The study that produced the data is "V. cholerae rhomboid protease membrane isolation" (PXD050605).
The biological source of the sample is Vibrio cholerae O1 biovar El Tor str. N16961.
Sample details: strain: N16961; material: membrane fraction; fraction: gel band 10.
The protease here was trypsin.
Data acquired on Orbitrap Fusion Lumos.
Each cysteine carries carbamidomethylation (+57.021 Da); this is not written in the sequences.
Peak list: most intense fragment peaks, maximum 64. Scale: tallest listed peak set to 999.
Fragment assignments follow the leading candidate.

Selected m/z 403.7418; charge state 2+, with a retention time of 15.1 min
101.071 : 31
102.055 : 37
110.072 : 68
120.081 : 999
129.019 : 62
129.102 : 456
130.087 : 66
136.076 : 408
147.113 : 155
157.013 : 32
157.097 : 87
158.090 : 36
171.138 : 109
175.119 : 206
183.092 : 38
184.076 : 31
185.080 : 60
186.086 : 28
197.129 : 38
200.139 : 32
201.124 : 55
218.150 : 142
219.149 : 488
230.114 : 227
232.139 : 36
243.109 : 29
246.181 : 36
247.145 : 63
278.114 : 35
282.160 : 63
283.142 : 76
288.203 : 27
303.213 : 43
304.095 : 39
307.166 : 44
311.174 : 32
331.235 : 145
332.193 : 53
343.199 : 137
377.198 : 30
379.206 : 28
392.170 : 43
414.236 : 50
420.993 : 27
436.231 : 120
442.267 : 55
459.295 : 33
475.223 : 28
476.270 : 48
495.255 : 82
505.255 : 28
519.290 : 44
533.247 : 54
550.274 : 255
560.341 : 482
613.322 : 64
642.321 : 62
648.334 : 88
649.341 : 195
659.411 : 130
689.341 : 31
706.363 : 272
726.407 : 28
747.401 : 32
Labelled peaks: 101.071: Imm-Q, 120.081: Imm-F, 129.102: y1-H2O, 130.087: y1-NH3, 147.113: y1, 200.139: y2-H2O, 201.124: y2-NH3, 218.150: y2, 219.149: a2, 247.145: b2, 331.235: y3, 343.199: int(TQL), 414.236: int(TQLA), 442.267: y4-NH3, 459.295: y4, 560.341: y5, 659.411: y6
Ranking:
  FVTQLAK - 0.99
Modifications: none
Molecular formula: C38H63N9O10
Theoretical neutral mass: 805.4698 Da
Intensity explained: 50%
Bond coverage: 6 of 6
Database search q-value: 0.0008
From protein: Phosphoserine phosphatase (VC_2345, Q9KPM2)
Protein's organism: Vibrio cholerae
Neutral mass: 805.469 Da
Order not shown by the fragments: none